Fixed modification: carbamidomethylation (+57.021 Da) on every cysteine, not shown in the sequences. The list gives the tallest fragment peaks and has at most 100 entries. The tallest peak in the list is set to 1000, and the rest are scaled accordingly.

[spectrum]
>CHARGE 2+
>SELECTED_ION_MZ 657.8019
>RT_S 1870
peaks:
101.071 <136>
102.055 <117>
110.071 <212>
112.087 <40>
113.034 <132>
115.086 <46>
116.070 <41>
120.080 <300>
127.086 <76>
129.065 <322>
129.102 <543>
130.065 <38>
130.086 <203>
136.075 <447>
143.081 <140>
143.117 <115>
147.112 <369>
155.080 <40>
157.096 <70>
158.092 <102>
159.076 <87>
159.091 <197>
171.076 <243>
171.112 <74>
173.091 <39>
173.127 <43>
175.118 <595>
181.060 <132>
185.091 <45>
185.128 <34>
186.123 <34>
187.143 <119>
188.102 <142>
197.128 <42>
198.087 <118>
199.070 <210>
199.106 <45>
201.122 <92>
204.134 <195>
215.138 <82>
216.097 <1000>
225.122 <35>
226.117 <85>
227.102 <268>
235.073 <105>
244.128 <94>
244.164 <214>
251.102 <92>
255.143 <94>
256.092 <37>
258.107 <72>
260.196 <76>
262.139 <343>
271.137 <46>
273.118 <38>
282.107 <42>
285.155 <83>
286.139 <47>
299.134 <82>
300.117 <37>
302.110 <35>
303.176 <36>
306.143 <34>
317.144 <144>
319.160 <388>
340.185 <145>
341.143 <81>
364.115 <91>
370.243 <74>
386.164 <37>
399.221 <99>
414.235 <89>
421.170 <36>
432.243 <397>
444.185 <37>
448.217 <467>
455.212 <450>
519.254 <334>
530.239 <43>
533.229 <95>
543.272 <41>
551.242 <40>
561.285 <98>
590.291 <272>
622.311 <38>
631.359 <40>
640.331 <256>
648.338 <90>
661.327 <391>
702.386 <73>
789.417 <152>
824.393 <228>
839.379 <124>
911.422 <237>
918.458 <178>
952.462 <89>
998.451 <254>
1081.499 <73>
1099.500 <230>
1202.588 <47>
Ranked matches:
#1 TNTSSYAAAWDK (99%)
Error: +0.3 ppm
Intensity explained: 43%
Protein match: Amino acid transporter transmembrane domain-containing protein (PTTT1_LOCUS35249, A0A8J9X5P1)
Order not fixed by the main ion series: T1-N2
Interpreted peaks: 216.097 [b2], 129.102 [y1-H2O], 448.217 [y3], 136.075 [imm(Y)], 661.327 [y6], 147.112 [y1], 262.139 [y2], 519.254 [y4], 590.291 [y5], 998.451 [y9], 911.422 [y8], 1099.500 [y10], 824.393 [y7], 199.070 [b2-NH3], 130.086 [y1-NH3], 159.091 [imm(W)], 317.144 [b3], 188.102 [a2], 198.087 [b2-H2O], 244.128 [y2-H2O], 299.134 [b3-H2O], 1081.499 [y10-H2O], 300.117 [b3-NH3], 444.185 [int. AAWD], 386.164 [b4-H2O], 306.143 [int. YAA]

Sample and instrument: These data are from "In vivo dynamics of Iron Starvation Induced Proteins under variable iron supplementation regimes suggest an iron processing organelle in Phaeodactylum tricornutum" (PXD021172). Sample source (organism): Phaeodactylum tricornutum. Experimental condition: material: cells. Proteins were digested with trypsin. Instrument = Q Exactive Plus.